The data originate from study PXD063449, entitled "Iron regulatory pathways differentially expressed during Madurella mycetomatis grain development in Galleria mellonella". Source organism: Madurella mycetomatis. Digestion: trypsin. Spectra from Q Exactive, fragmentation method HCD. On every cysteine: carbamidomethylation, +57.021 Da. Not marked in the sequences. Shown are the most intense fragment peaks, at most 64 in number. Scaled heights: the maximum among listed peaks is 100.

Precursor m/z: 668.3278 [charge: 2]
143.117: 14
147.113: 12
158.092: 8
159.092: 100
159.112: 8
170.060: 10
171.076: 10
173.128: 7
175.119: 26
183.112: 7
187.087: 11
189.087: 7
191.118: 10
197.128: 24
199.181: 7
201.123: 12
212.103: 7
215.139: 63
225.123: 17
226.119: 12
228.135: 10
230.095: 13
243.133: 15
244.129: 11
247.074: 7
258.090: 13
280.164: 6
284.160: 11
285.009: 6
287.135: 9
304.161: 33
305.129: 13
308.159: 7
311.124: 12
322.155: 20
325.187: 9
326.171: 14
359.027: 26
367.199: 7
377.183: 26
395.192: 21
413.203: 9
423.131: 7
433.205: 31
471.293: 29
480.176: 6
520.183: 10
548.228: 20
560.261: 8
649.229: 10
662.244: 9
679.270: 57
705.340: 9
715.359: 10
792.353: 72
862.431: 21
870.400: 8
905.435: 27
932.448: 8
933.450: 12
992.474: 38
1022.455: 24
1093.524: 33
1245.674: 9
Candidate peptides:
  ELTSLIMDEER - 0.99
Mods: none
Mass error: +1.7 ppm
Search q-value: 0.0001
Protein: Epsin-1 (MMYC01_210648, A0A175VNJ2)
Species: Madurella mycetomatis
Annotated peaks:
143.117: 14 <n/a>
147.113: 12 <n/a>
158.092: 8 <y1-NH3>
159.092: 100 <n/a>
159.112: 8 <n/a>
170.060: 10 <n/a>
171.076: 10 <int TS-H2O>
173.128: 7 <int SL-CO>
175.119: 26 <y1>
183.112: 7 <int SL-H2O>
187.087: 11 <n/a>
189.087: 7 <int TS>
191.118: 10 <n/a>
197.128: 24 <n/a>
199.181: 7 <n/a>
201.123: 12 <int SL>
212.103: 7 <n/a>
215.139: 63 <a2>
225.123: 17 <b2-H2O>
226.119: 12 <n/a>
228.135: 10 <n/a>
230.095: 13 <n/a>
243.133: 15 <b2>
244.129: 11 <n/a>
247.074: 7 <int MD>
258.090: 13 <n/a>
280.164: 6 <n/a>
284.160: 11 <n/a>
285.009: 6 <n/a>
287.135: 9 <y2-NH3>
304.161: 33 <y2>
305.129: 13 <n/a>
308.159: 7 <n/a>
311.124: 12 <n/a>
322.155: 20 <n/a>
325.187: 9 <n/a>
326.171: 14 <b3-H2O>
359.027: 26 <n/a>
367.199: 7 <n/a>
377.183: 26 <n/a>
395.192: 21 <n/a>
413.203: 9 <b4-H2O>
423.131: 7 <n/a>
433.205: 31 <y3>
471.293: 29 <n/a>
480.176: 6 <n/a>
520.183: 10 <n/a>
548.228: 20 <y4>
560.261: 8 <n/a>
649.229: 10 <n/a>
662.244: 9 <y5-NH3>
679.270: 57 <y5>
705.340: 9 <n/a>
715.359: 10 <n/a>
792.353: 72 <y6>
862.431: 21 <n/a>
870.400: 8 <n/a>
905.435: 27 <y7>
932.448: 8 <n/a>
933.450: 12 <n/a>
992.474: 38 <y8>
1022.455: 24 <n/a>
1093.524: 33 <y9>
1245.674: 9 <n/a>
Probably mixed in: AFPCFDEPNLK (2+, m/z 669.31): y1 = 147.113 | y4 = 471.293 | y6 = 715.359 | y7 = 862.431 | y8 = 1022.455